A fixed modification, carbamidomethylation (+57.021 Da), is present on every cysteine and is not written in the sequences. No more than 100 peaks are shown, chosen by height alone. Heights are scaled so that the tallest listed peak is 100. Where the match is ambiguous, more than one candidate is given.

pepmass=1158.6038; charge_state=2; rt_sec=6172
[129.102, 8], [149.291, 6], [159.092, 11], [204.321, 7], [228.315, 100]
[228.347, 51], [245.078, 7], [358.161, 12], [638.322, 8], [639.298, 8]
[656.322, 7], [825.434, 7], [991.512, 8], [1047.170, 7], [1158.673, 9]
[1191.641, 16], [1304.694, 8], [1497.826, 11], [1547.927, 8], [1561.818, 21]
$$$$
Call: EDILNAVEQLTVM(+15.99)ELNELVK 90%
Modified residues: oxidation on M13
Calculated monoisotopic mass: 2315.1930 Da
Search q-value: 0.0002
Protein: Large ribosomal subunit protein bL12 (rplL, A0AAX2J1S2)
Position in protein: 6-25
Taxon: Kingella kingae
Precursor neutral mass: 2315.193 Da
Residues the ladder does not order: E1-D2, L4-A6, E8-Q9, T11-V12, M13-K20
Identified fragments:
991.512 → y8+
1191.641 → y10+
1304.694 → y11+
1561.818 → y13+
245.078 → b2+
358.161 → b3+
656.322 → b6+
129.102 → y1-H2O+
1497.826 → y13-CH4SO+
638.322 → b6-H2O+
639.298 → b6-NH3+

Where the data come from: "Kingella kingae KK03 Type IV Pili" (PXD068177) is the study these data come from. Species of origin: Kingella kingae PYKK081. Pili sheared from plate-grown bacteria, ultracentrifuged and ammonium sulfate precipitated; PreOmics iST in-solution LysC/trypsin digestion; nano UPLC on Orbitrap Exploris 480, data-dependent acquisition; MaxQuant search. Conditions of this sample: strain: KK03; genotype: wild type; material: purified type IV pili; medium: chocolate agar. Proteins were subjected to digestion with trypsin. Acquired on Orbitrap Exploris 480.